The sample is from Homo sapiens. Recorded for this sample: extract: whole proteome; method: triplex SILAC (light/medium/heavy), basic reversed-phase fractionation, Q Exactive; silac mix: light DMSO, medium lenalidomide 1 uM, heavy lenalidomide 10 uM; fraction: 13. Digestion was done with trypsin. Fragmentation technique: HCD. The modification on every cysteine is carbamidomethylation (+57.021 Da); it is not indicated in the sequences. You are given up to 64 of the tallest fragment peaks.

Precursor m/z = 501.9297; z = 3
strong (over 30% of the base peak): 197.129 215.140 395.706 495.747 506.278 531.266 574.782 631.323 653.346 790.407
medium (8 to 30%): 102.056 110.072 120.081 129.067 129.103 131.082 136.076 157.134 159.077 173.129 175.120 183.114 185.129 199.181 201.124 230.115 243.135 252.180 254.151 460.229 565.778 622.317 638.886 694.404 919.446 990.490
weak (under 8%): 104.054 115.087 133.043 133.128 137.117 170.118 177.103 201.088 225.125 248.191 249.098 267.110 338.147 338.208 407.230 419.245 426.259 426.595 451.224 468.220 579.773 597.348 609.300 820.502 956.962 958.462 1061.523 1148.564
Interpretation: EIISAAEHFSMIR
Confidence: 0.50
Next best: EILSAAEHFSMIR - 0.50
Mass alone cannot separate the I and L versions.
Observed mass: 1502.767 Da
Peak labels (best match): 574.782 [y(10)²⁺], 215.140 [a(2)], 653.346 [y(5)], 531.266 [y(9)²⁺], 790.407 [y(6)], 395.706 [y(6)²⁺], 631.323 [y(11)²⁺], 495.747 [y(8)²⁺], 506.278 [y(4)], 201.124 [int IS], 110.072 [immonium H], 120.081 [immonium F], 919.446 [y(7)], 175.120 [y(1)], 243.135 [b(2)], 159.077 [int SA], 990.490 [y(8)], 173.129 [int IS-CO], 183.114 [int IS-H2O], 102.056 [a(1)], 460.229 [y(7)²⁺], 131.082 [int SA-CO], 565.778 [y(10)-H2O²⁺], 230.115 [int SAA], 622.317 [y(11)-H2O²⁺], 225.125 [b(2)-H2O], 1148.564 [y(10)], 451.224 [y(7)-H2O²⁺], 201.088 [int AE], 338.147 [int AEH], 1061.523 [y(9)], 419.245 [y(3)], 267.110 [int EH], 104.054 [immonium M], 249.098 [int EH-H2O], 338.208 [b(3)-H2O]